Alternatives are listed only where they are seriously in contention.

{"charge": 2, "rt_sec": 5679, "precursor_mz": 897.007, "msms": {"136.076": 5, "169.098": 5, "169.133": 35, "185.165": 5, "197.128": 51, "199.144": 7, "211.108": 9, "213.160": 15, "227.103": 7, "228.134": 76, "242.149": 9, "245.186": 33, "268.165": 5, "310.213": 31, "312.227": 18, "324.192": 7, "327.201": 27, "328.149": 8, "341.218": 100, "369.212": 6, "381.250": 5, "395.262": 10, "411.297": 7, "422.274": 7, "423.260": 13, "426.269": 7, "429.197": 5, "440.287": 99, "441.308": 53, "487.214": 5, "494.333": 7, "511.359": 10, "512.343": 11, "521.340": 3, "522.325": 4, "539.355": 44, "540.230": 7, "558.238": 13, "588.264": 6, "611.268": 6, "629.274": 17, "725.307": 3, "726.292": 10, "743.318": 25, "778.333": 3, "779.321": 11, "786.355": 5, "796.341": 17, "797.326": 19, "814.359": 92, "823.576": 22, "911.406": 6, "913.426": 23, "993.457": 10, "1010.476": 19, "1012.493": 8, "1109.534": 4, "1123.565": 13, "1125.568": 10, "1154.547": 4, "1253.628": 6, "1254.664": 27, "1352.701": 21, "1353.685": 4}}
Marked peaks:
m/z 245.186: y2
m/z 441.308: y4
m/z 512.343: y5
m/z 1254.664: y12
m/z 228.134: b2
m/z 341.218: b3
m/z 440.287: b4
m/z 539.355: b5
m/z 1352.701: b13
m/z 211.108: b2-NH3
m/z 324.192: b3-NH3
m/z 422.274: b4-H2O
m/z 423.260: b4-NH3
m/z 521.340: b5-H2O
m/z 522.325: b5-NH3
m/z 511.359: a5
m/z 169.098: internal-AP
m/z 169.133: internal-VP-CO
m/z 185.165: internal-LV-CO
m/z 197.128: internal-VP
m/z 199.144: internal-VV
m/z 213.160: internal-LV
m/z 227.103: internal-PE
m/z 242.149: internal-QL
m/z 268.165: internal-APV
m/z 310.213: internal-PVL
m/z 312.227: internal-LVV
m/z 328.149: internal-PET
m/z 381.250: internal-APVL
m/z 429.197: internal-PETT
m/z 558.238: internal-PETTE
m/z 629.274: internal-PETTEA
Proposed sequence: VQLVVPETTEANAPVLL (fairly high)
Chemical formula: C81H137N19O26
Monoisotopic mass: 1791.9982 Da
Explained intensity: 65%
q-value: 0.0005
Protein: K Homology domain-containing protein (SMACR_06322, A0A8S9A2Y0)
Organism: Sordaria macrospora
Specificity: one end was not made by the enzyme
Order taken from the database: V1-Q2, P6-N12, P14-V15

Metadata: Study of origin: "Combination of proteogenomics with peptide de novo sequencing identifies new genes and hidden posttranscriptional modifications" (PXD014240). Sampled organism(s): Sordaria macrospora. Sample details: strain: R19027 (wild type); genotype: wild type; genome: PRJNA391581; material: mycelium; time: 7 days; medium: BMM liquid medium; method: trypsin digestion, pH 8. Protease: trypsin.